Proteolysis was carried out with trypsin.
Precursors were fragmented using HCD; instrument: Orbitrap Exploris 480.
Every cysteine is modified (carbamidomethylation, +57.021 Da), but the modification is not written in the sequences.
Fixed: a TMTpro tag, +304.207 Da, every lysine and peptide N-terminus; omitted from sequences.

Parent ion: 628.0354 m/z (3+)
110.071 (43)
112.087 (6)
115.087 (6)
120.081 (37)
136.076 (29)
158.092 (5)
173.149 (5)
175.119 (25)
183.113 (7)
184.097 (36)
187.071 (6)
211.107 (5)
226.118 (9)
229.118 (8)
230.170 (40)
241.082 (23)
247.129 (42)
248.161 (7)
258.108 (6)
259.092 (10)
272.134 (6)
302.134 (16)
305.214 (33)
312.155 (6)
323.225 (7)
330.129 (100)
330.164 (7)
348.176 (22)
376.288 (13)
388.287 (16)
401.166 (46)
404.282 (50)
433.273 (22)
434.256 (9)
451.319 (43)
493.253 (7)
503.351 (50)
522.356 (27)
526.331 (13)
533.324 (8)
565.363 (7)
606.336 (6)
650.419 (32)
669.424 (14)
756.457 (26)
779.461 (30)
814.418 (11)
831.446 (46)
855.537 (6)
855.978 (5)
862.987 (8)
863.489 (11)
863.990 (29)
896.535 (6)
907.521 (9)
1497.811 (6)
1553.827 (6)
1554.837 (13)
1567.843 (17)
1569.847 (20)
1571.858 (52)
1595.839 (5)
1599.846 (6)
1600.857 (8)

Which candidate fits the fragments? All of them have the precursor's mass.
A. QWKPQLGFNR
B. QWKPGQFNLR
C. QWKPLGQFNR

Select A (QWKPQLGFNR).

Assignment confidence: 0.99
Fragment assignments: immonium R-NH3 = 112.087; immonium F = 120.081; y1-NH3 = 158.092; y1 = 175.119; y4 2+ = 247.129; y2-NH3 = 272.134; whole tag = 305.214; b1 = 433.273; y4 = 493.253; b3 2+ = 526.331; y5 = 606.336; y7-NH3 = 814.418; y7 = 831.446